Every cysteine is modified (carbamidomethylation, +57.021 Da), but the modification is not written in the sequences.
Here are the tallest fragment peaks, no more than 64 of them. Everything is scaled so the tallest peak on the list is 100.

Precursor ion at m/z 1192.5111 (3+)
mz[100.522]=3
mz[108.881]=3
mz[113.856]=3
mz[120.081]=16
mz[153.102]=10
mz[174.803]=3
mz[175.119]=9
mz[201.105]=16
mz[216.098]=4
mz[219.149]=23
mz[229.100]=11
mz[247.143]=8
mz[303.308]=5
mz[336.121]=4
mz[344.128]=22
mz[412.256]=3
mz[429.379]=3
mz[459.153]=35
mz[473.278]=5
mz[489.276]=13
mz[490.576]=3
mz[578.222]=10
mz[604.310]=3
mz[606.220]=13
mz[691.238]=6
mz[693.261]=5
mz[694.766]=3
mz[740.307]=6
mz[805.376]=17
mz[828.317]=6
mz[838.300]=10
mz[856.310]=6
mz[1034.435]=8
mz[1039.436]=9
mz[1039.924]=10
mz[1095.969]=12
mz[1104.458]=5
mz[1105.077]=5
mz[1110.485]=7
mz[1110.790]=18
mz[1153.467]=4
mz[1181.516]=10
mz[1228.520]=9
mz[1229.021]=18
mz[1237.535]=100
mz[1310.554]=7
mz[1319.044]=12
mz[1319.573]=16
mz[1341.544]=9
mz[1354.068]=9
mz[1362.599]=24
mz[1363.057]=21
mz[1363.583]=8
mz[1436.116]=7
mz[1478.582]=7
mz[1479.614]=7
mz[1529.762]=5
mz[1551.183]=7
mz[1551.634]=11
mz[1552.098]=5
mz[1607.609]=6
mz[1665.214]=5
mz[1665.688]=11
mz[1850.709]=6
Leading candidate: FVPMDDFSYPADINLNEEHCFNDSNDNSIR
ID confidence: 0.99
PTMs: only the fixed ones
Chemical formula: C153H219N41O55S2
Precursor mass error: +2.0 ppm
Intensity explained: 66%
Backbone bonds with an ion: 16 of 29
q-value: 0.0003
Measured neutral mass: 3574.511 Da
Residues whose order the peaks leave open: F1-V2, P3-D6, P10-D12, N14-L15, N16-E18, N22-D23, S24-N25, N27-I29
Peak identities:
mz[100.522]=3 ?
mz[108.881]=3 ?
mz[113.856]=3 ?
mz[120.081]=16 imm F
mz[153.102]=10 ?
mz[174.803]=3 ?
mz[175.119]=9 y1
mz[201.105]=16 internal-PM-CO
mz[216.098]=4 ?
mz[219.149]=23 a2
mz[229.100]=11 internal-PM
mz[247.143]=8 b2
mz[303.308]=5 ?
mz[336.121]=4 ?
mz[344.128]=22 internal-PMD
mz[412.256]=3 ?
mz[429.379]=3 ?
mz[459.153]=35 internal-PMDD
mz[473.278]=5 ?
mz[489.276]=13 y4
mz[490.576]=3 ?
mz[578.222]=10 ?
mz[604.310]=3 y5
mz[606.220]=13 internal-PMDDF
mz[691.238]=6 ?
mz[693.261]=5 ?
mz[694.766]=3 ?
mz[740.307]=6 ?
mz[805.376]=17 y7
mz[828.317]=6 ?
mz[838.300]=10 ?
mz[856.310]=6 ?
mz[1034.435]=8 y9
mz[1039.436]=9 y17(2+)
mz[1039.924]=10 ?
mz[1095.969]=12 y18(2+)
mz[1104.458]=5 ?
mz[1105.077]=5 ?
mz[1110.485]=7 ?
mz[1110.790]=18 ?
mz[1153.467]=4 ?
mz[1181.516]=10 y10
mz[1228.520]=9 y21-H2O(2+)
mz[1229.021]=18 y21-NH3(2+)
mz[1237.535]=100 y21(2+)
mz[1310.554]=7 y22-NH3(2+)
mz[1319.044]=12 y22(2+)
mz[1319.573]=16 b22-H2O(2+)
mz[1341.544]=9 y11
mz[1354.068]=9 y23-NH3(2+)
mz[1362.599]=24 y23(2+)
mz[1363.057]=21 ?
mz[1363.583]=8 ?
mz[1436.116]=7 y24(2+)
mz[1478.582]=7 y12
mz[1479.614]=7 ?
mz[1529.762]=5 ?
mz[1551.183]=7 ?
mz[1551.634]=11 ?
mz[1552.098]=5 ?
mz[1607.609]=6 ?
mz[1665.214]=5 y28(2+)
mz[1665.688]=11 ?
mz[1850.709]=6 y15

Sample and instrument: The proteins underwent trypsin digestion. Which fragmentation method? HCD.